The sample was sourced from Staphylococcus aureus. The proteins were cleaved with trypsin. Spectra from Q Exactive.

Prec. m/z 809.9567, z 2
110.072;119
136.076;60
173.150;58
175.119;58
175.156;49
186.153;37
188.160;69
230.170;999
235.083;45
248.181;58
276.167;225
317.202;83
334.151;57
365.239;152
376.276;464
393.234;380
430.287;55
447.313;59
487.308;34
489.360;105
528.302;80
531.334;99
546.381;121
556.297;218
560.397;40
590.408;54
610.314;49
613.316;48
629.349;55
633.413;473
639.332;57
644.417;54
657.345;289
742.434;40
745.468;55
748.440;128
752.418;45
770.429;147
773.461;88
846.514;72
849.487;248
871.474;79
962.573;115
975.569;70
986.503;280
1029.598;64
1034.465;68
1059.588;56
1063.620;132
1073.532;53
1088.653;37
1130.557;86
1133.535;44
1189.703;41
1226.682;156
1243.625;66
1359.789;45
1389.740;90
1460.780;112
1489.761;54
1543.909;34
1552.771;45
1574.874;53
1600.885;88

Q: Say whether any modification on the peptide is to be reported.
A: Yes, the peptide carries a TMT 6/10/11-plex tag on the N-terminus and a TMT 6/10/11-plex tag on K10.

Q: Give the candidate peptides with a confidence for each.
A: [TMT6plex]-YYTITDSGLK[TMT6plex] (prob. 99%)

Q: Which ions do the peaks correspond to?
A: y1 +K[TMT6plex] (376.276); y2 +L (489.360); y3 +G (546.381); y4 +S (633.413); y5 +D (748.440); y6 +T (849.487); y7 +I (962.573); y8 +T (1063.620); y9 +Y (1226.682); b1 +[TMT6plex]-Y (393.234); b2 +Y (556.297); b3 +T (657.345); b4 +I (770.429); b5 +T (871.474); b6 +D (986.503); b7 +S (1073.532); b8 +G (1130.557); b3-H2O (639.332); b4-H2O (752.418); a1 (365.239); a2 (528.302); a3 (629.349); a4 (742.434); Y immonium (136.076); tag ion (230.170)

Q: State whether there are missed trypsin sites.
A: The peptide contains none.